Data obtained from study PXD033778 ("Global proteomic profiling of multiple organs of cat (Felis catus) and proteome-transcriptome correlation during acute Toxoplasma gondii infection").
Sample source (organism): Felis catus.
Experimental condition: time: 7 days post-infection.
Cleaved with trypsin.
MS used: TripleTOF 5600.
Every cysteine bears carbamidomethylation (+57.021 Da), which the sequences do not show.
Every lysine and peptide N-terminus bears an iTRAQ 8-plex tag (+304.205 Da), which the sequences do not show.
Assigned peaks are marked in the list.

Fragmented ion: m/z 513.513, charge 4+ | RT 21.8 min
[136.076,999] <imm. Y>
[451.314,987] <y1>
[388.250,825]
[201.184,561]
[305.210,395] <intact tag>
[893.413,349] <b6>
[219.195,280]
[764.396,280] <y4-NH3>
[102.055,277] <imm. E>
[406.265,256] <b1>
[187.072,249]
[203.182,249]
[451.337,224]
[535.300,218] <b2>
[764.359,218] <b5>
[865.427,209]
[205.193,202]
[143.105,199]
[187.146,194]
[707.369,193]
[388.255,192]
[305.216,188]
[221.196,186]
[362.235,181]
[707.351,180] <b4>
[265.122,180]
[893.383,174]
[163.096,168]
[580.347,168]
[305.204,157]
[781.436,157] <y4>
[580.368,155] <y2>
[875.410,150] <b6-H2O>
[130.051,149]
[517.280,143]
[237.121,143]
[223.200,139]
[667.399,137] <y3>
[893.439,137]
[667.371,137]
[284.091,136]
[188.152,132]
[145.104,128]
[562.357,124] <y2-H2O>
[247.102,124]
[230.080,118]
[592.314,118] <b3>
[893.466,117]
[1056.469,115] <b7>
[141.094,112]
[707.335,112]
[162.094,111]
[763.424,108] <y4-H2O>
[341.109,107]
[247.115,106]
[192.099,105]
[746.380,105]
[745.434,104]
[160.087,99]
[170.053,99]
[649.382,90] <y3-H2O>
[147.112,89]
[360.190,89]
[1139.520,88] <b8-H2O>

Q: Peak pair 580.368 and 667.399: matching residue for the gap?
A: Taking the difference yields 87.031, in agreement with serine (S), residue mass 87.032.

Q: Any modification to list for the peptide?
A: No modifications to list.

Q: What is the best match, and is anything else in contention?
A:
1. TEGDGEYTLNSEK, 99%

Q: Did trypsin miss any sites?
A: No site was missed.

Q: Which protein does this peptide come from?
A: Haptoglobin (E3UTY9), residues 60 to 72 (not unique: other genes encoding it, 1).

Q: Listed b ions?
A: b1, b2, b3, b4, b5, b6 and b7.

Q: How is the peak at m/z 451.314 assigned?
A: The ion y1 gives the peak at m/z 451.314; it corresponds to the last residue (K), charge 1+.